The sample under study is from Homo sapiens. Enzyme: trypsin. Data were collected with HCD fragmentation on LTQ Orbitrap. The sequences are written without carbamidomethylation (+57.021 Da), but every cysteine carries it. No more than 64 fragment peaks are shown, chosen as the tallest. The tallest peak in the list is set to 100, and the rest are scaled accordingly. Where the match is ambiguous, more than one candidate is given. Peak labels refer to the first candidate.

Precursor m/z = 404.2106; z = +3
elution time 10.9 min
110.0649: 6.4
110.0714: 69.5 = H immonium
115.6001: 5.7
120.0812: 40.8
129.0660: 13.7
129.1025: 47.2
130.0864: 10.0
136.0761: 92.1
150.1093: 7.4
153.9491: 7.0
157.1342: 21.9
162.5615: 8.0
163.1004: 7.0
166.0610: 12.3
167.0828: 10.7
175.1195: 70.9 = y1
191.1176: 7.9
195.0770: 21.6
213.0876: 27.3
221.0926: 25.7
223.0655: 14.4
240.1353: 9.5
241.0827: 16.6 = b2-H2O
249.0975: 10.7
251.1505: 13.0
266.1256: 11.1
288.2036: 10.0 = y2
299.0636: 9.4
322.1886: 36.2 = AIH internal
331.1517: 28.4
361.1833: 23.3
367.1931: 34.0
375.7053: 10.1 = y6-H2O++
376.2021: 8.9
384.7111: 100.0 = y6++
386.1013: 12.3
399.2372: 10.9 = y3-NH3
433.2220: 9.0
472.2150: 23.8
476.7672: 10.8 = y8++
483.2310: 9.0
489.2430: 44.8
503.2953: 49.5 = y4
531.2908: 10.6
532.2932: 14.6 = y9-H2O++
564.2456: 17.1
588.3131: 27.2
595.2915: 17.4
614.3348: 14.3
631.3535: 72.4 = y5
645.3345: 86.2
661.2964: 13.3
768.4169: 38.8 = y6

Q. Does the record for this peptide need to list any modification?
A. No modification to report.

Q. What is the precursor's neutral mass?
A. 1209.610 Da. Working: subtract the proton mass 1.00728 from the m/z, then multiply by 3.

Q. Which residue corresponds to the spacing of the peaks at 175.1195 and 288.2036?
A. The distance between the peaks is 113.0841, which fits the residue mass of leucine or isoleucine (L/I), 113.0841.

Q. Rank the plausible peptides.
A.
#1 EEAIHQSQLR | near certain, 99%

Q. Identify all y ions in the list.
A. y1, y2, y4, y5, y6 and y8.

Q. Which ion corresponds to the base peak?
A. m/z 384.7111 is y6++: the last 6 residues (HQSQLR), charge 2+.